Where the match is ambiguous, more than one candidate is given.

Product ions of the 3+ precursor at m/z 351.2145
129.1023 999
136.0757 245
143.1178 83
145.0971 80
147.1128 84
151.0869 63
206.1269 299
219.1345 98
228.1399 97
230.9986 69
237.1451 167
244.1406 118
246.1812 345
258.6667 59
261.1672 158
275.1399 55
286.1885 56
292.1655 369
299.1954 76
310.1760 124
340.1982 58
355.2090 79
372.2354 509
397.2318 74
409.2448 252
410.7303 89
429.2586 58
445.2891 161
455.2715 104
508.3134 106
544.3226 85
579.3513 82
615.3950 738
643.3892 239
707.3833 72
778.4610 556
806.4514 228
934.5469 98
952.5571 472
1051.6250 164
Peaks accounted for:
- 246.1812: y2 +KV
- 409.2448: y3 +Y
- 508.3134: y4 +V
- 579.3513: y5 +A
- 244.1406: b2 +RS
- 372.2354: b3 +K
- 237.1451: b4^2+ +T
- 544.3226: b5 +A
- 643.3892: b6 +V
- 806.4514: b7 +Y
- 934.5469: b8 +K
- 355.2090: b3-17
- 455.2715: b4-18
- 228.1399: b4-18^2+
- 615.3950: a6
- 778.4610: a7
- 1051.6250: prec
- 136.0757: imm. Y
Interpretation: RSKTAVYKV
Chance of being right: 99%
Theoretical neutral mass: 1050.6186 Da
Mass error: +2.9 ppm
Share of listed intensity explained: 54%
Bonds covered: 7 of 8
Protein match: Caveolae-associated protein 1 (CAVIN1, Q6NZI2)
Species: Homo sapiens

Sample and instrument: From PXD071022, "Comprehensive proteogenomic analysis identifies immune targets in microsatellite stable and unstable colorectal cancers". Organism of origin: Homo sapiens. Sample details: material: primary tumor tissue (colon); clinical group: colorectal adenocarcinoma; extract: HLA class I peptides (W6/32 immunoprecipitation). The peptides were not produced by a protease digestion step. Instrument for these spectra: Orbitrap Ascend.